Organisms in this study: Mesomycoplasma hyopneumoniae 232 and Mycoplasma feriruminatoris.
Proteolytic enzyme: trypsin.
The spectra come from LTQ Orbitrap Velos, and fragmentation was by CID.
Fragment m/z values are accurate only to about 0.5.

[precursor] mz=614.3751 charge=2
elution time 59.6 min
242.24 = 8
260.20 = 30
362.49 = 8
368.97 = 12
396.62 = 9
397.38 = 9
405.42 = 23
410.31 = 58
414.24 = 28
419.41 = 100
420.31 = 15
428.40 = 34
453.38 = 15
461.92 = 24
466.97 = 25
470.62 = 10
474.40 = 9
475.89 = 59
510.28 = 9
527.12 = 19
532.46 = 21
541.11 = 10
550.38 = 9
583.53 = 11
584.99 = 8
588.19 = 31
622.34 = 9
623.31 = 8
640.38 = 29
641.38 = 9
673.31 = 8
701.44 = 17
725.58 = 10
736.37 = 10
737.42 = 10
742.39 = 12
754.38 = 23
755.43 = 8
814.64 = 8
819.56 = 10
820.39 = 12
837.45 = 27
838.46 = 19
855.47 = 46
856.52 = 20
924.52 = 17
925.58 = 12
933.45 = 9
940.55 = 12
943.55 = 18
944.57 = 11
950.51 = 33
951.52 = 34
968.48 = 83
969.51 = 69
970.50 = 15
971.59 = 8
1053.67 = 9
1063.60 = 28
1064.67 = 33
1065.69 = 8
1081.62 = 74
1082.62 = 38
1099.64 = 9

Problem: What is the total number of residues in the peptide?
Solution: 10 residues.

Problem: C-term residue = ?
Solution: Lysine, i.e. K.

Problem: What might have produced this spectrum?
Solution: QREIINTLLK [0.99]

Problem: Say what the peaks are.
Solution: b8 (968.48), b9 (1081.62), b7 (855.47), b9 M+1 (1082.62), b8-17 (951.52), b7^2 (428.40), b8-18 (950.51), y5 (588.19), y2 (260.20), b5 (640.38), b9-18 (1063.60), b3 (414.24), b7-18 (837.45), b6 (754.38), b7 M+1 (856.52), y8 (943.55), y6 (701.44), a8 (940.55), y8 M+1 (944.57), b6-18 (736.37), a9 (1053.67), b5 M+1 (641.38), b4-17 (510.28), b5-18 (622.34), y9^2 (550.38), y9 (1099.64), y4 (474.40), y7 (814.64), y2-18 (242.24), b6 M+1 (755.43)

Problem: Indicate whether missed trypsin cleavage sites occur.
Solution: 1; cleavage was missed after R2.

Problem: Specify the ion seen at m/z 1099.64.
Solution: m/z 1099.64, ion y9, the last 9 residues (REIINTLLK), charge 1+.